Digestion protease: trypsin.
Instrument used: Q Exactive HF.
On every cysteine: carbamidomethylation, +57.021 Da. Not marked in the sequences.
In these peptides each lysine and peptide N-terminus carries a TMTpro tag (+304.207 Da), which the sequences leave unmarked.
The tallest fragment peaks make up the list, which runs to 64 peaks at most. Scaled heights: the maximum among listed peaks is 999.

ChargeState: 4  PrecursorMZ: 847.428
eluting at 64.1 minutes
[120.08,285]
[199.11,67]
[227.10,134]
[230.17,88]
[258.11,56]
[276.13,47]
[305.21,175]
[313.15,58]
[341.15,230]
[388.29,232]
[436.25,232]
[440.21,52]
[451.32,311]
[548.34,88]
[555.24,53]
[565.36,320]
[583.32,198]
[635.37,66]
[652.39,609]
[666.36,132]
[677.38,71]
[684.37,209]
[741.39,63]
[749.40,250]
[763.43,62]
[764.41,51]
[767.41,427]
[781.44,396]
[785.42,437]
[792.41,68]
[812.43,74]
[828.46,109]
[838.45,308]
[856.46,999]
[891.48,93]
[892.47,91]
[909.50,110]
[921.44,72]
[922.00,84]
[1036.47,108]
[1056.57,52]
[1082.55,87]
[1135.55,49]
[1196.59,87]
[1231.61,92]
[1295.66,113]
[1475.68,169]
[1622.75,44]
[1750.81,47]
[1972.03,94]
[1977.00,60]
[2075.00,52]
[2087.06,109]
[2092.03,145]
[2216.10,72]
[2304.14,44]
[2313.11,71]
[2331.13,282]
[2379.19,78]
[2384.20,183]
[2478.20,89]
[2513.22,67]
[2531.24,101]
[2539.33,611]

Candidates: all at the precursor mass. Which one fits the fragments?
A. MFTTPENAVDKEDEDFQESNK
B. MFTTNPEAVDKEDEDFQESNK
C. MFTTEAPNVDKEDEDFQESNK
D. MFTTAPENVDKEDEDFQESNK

Candidate D: MFTTAPENVDKEDEDFQESNK. Matched b and y fragment ions: 20 for A, 20 for B, 21 for C and 23 for D.

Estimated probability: 0.99
Assigned peaks:
451.32: y1
565.36: y2
652.39: y3
781.44: y4
909.50: y5
1056.57: y6
1977.00: y11
2092.03: y12
2531.24: y16
436.25: b1
583.32: b2
684.37: b3
785.42: b4
856.46: b5
1082.55: b7
1196.59: b8
1295.66: b9
922.00: b11²⁺
1972.03: b12
2087.06: b13
2216.10: b14
2331.13: b15
2478.20: b16
548.34: y2-NH3
635.37: y3-NH3
763.43: y4-H2O
764.41: y4-NH3
891.48: y5-H2O
892.47: y5-NH3
2075.00: y12-NH3
2513.22: y16-H2O
666.36: b3-H2O
767.41: b4-H2O
838.45: b5-H2O
2313.11: b15-H2O
828.46: a5
199.11: PE-CO internal
227.10: PE internal
258.11: QE internal
276.13: FQ internal
341.15: PEN internal
440.21: PENV internal
555.24: PENVD internal
677.38: DKE internal
792.41: DKED internal
120.08: immonium F
305.21: tag ion